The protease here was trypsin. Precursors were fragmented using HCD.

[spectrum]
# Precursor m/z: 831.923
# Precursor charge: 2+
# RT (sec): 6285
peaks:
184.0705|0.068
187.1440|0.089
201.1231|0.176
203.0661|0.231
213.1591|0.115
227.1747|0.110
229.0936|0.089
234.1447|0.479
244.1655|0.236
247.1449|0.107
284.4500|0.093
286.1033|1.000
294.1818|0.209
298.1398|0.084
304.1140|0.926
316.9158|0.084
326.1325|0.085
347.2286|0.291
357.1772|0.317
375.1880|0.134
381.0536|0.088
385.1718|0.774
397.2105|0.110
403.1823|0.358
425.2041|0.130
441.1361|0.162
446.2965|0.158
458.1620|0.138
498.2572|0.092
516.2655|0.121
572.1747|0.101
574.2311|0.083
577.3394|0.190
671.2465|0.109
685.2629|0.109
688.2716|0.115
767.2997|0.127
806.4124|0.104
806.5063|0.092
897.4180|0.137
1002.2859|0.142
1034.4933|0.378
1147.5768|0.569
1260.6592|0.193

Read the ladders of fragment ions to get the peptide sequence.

Charge 2+ and m/z 831.923 put the neutral mass of the precursor at 1661.831 Da.

Beginning at water plus a proton (19.018), read the y ions from the C-terminus:
y2 234.1447: +215.1269 = a gap (could be K + S, in either order)
y3 347.2286: +113.0839 = L/I
y4 446.2965: +99.0679 = V
y5 577.3394: +131.0429 = M
y7 806.4124: +229.0730 = a gap (could be D + N, in either order)
y9 1034.4933: +228.0809 = a gap (could be M + P, or N + N, in either order)
y10 1147.5768: +113.0835 = L/I
y11 1260.6592: +113.0824 = L/I
MH+ minus the last y ion: 402.18 = an unread stretch

b ladder (N-terminus first), start = proton (1.007):
b2 203.0661: +202.0588 = a gap (could be A + M, or C + V, or D + S, in either order)
b3 304.1140: +101.0479 = T
b4 403.1823: +99.0683 = V
b5 516.2655: +113.0832 = L/I

These singly charged ions give only part of the sequence: <gap 202.0588>TVLL<gap 228.0809><gap 229.0730>MVL<gap 215.1269>. Mass does not tell L from I, so L stands for either.

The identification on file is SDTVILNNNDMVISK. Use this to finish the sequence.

SD weighs 202.059, for the gap of 202.0588.
NN weighs 228.086, for the gap of 228.0809.
ND weighs 229.070, for the gap of 229.0730.
SK weighs 215.127, for the gap of 215.1269.
Total: 1661.829 Da calculated, 1661.831 Da from the precursor.

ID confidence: very high
Interpreted peaks: 201.1231: int TV | 203.0661: b(2) | 213.1591: int VI | 227.1747: int IL | 229.0936: int NN | 234.1447: y(2) | 286.1033: b(3)-H2O | 304.1140: b(3) | 347.2286: y(3) | 375.1880: a(4) | 385.1718: b(4)-H2O | 403.1823: b(4) | 446.2965: y(4) | 458.1620: int NNND | 498.2572: b(5)-H2O | 516.2655: b(5) | 577.3394: y(5) | 806.4124: y(7) | 1034.4933: y(9) | 1147.5768: y(10) | 1260.6592: y(11)